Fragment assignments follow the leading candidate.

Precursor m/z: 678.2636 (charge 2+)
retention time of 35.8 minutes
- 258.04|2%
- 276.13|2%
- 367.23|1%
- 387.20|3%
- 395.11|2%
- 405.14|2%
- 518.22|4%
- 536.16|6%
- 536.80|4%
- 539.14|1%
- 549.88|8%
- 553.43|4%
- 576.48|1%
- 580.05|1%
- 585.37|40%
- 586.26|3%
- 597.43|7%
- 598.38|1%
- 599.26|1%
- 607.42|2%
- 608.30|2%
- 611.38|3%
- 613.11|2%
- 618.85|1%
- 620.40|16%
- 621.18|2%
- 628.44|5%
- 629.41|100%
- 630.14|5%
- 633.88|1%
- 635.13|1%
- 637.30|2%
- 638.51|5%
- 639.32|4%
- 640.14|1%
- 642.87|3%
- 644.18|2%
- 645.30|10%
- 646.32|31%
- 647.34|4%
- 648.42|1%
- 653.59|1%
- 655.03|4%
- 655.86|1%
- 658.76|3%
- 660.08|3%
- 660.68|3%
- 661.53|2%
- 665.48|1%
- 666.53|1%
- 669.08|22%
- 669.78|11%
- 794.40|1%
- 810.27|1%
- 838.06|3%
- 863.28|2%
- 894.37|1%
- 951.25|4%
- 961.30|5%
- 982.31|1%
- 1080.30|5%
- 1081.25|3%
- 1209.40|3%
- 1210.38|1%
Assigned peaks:
276.13 → y(2)
387.20 → y(3)-H2O
395.11 → b(4)
405.14 → y(3)
518.22 → y(4)
536.16 → y(9)-H3PO4 2+
549.88 → y(8) 2+
585.37 → y(9) 2+
629.41 → precursor-H3PO4 2+
642.87 → y(10) 2+
669.08 → precursor-H2O 2+
838.06 → b(7)
863.28 → y(7)-H3PO4
951.25 → b(8)
961.30 → y(7)
982.31 → b(9)-H3PO4
1080.30 → b(9)
1209.40 → b(10)
1210.38 → b(10) M+1
Top hit: ADAHS[Phospho]M[Oxidation]ELEEK, 99%
Mods: phosphorylation on S5 and oxidation on M6
Formula: C51H83N14O25PS
Theoretical neutral mass: 1354.5112 Da
Mass error: +1.1 ppm
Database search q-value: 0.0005
Source protein: Secretogranin-1 (Chgb, P16014)
Stretches of unproven order: S5-E7

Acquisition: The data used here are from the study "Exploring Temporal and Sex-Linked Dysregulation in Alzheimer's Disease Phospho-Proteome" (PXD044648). The sample was obtained from Mus musculus. Global hippocampal phosphoproteome profiling of the 5XFAD familial Alzheimer's disease mouse model versus wild-type mice across three ages (three, six and nine months) with equal numbers of males and females. These runs belong to the nine-month time point. The sample: material: hippocampus; time: 9 months of age; extract: TiO2-enriched phosphopeptides. The proteins underwent trypsin digestion. Fragment spectra were generated by CID and measured on LTQ Orbitrap Elite. Low-resolution MS/MS; allow 0.5 m/z on fragment masses.